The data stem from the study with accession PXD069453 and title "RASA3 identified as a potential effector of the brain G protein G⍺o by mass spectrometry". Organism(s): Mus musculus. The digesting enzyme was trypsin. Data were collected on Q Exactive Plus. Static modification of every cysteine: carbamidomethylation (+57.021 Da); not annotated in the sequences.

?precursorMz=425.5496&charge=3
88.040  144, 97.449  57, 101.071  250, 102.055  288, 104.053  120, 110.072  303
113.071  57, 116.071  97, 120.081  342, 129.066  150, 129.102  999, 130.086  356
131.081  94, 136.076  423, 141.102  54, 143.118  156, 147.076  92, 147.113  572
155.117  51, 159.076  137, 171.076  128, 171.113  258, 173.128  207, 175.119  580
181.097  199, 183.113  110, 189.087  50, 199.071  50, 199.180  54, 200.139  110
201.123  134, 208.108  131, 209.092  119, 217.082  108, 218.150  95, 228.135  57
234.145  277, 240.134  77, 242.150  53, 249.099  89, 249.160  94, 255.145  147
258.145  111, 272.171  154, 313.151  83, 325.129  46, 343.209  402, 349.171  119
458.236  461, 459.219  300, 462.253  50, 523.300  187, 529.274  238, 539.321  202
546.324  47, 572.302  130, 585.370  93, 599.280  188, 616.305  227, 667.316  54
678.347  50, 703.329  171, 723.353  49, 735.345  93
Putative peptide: KSDAGISSADAPR
P(correct): 99%
Mods: none
Theoretical neutral mass: 1273.6262 Da
Explained intensity: 31%
Backbone bonds with an ion: 8 of 12
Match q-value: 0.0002
Protein match: Leucine-rich repeat and immunoglobulin-like domain-containing nogo receptor-interacting protein 1 (Lingo1, Q9D1T0)
Location: 595-607
Organism: Mus musculus
Measured neutral mass: 1273.627 Da
Ion assignments:
175.119 y1
272.171 y2
343.209 y3
458.236 y4
529.274 y5
616.305 y6
703.329 y7
459.219 b5
572.302 b6
255.145 y2-NH3
599.280 y6-NH3
313.151 b3-H2O
240.134 internal GIS-H2O
242.150 internal AGI
258.145 internal GIS
88.040 Imm-D